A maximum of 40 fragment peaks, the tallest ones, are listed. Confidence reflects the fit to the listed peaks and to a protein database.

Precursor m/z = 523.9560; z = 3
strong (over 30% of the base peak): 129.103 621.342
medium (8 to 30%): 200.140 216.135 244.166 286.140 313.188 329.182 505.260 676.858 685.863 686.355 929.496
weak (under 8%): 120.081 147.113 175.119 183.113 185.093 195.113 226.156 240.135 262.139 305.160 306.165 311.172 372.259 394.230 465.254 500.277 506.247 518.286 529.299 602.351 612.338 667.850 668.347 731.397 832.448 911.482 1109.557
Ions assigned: y1-H2O = 129.10; y1 = 147.11; b2-NH3 = 183.11; int(PS) = 185.09; b2 = 200.14; int(SK) = 216.14; y2-H2O = 226.16; y2 = 244.17; b3-H2O = 311.17; int(PSK) = 313.19; b3 = 329.18; y3 = 372.26; y8++ = 465.25; y13+++ = 500.28; y9++ = 529.30; y5 = 602.35; y11-H2O++ = 612.34; y11++ = 621.34; y12-H2O++ = 676.86; y12++ = 685.86; y6 = 731.40; y7 = 832.45; y8-H2O = 911.48; y8 = 929.50
Peptide: AKEPSKPTETEKPK (confident)
Formula: C68H116N18O24; Share of listed intensity explained: 81%; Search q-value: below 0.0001; Protein: Neurofilament heavy polypeptide (Nefh, P19246); Position in protein: 997-1010

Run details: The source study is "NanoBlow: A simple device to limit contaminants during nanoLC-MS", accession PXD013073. The sample is from Mus musculus. Conditions of this sample: material: brain tryptic digest; dose: 100 ng peptide injected. The proteins had been digested by trypsin. The mass spectrometer used was Q Exactive, with HCD as the fragmentation method.